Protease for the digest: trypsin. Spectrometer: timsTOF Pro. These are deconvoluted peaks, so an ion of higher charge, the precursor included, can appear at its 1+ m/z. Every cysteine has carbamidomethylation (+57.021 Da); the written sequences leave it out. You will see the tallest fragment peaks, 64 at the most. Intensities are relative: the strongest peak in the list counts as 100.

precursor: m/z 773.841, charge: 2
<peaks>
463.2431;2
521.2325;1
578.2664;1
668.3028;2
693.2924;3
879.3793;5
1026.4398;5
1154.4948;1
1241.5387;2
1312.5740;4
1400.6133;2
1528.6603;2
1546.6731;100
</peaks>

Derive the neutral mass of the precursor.
1545.667 Da, the result of (m/z minus 1.00728) times 2.

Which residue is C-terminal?
Lysine [K].

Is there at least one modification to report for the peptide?
No, none to report.

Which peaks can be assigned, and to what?
463.2431 is y3; 521.2325 is b5; 578.2664 is y4; 668.3028 is b6; 693.2924 is y5; 879.3793 is y6; 1026.4398 is y7; 1154.4948 is y8; 1241.5387 is y9; 1312.5740 is y10; 1546.6731 is p

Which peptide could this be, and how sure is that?
  FSASQFWDDCRK (confidence 0.99)

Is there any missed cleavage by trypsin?
1, C-terminal to R11.

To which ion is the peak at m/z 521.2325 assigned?
Identity of m/z 521.2325: b5 - the first 5 residues (FSASQ), charge 1+.

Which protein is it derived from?
Long-chain fatty acid transport protein 2 (Slc27a2, O35488), residues 292 to 303.

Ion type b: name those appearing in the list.
b5 and b6.